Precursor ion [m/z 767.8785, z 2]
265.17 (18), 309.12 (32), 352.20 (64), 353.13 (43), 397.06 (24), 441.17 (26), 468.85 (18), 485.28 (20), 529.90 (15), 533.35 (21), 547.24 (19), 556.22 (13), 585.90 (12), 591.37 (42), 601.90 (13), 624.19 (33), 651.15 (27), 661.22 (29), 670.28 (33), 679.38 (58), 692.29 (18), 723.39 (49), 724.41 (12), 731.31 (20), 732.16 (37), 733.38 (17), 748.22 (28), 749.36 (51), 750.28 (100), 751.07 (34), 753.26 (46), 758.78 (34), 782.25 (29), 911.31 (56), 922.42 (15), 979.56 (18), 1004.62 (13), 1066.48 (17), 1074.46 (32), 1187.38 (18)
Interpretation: [Gln->pyro-Glu]-QEVESLLEYLSEI
Confidence in the match: very high
Calculated monoisotopic mass: 1533.7450 Da
Precursor mass error: -1.7 ppm
Backbone bonds with an ion: 6 of 12
Observed mass: 1533.742 Da
Order taken from the database: Q1-E4, S11-I13
Explained peaks: 624.19 y5+, 753.26 y6+, 979.56 y8+, 1066.48 y9+, 556.22 b5+, 782.25 b7+, 911.31 b8+, 1074.46 b9+, 1187.38 b10+, 651.15 b6-H2O+, 441.17 a4+, 758.78 parent-H2O++

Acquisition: The proteins were cleaved with trypsin. Fragmentation | CID. MS2 resolution: low (0.5 m/z tolerance).